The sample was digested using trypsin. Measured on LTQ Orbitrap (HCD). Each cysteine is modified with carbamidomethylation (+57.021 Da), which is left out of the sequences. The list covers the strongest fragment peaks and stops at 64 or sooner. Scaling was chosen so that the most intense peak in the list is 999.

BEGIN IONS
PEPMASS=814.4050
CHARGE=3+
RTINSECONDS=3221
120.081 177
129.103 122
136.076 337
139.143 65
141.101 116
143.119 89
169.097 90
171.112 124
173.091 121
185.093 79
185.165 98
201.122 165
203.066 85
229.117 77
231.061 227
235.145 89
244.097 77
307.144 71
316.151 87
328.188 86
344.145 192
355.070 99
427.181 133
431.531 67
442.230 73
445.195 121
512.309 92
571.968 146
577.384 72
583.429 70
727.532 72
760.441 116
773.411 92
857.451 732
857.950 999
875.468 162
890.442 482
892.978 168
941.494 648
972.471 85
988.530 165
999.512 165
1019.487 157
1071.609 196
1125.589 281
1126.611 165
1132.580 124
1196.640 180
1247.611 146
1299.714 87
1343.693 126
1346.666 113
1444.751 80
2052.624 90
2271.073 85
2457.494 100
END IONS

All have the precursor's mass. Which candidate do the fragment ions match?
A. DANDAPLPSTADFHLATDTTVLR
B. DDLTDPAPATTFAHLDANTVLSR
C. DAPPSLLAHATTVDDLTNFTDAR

Pick B, DDLTDPAPATTFAHLDANTVLSR.

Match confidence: high, 99%
Explained peaks: 760.441: y(7); 875.468: y(8); 988.530: y(9); 1125.589: y(10); 1196.640: y(11); 1343.693: y(12); 1444.751: y(13); 773.411: y(14)(2+); 857.451: y(16)(2+); 892.978: y(17)(2+); 941.494: y(18)(2+); 231.061: b(2); 344.145: b(3); 445.195: b(4); 427.181: b(4)-H2O; 203.066: a(2); 316.151: a(3); 141.101: int(PA-CO); 169.097: int(PA); 173.091: int(AT); 201.122: int(TV); 229.117: int(DL); 120.081: Imm-F; 857.950: y(16)(2+) iso1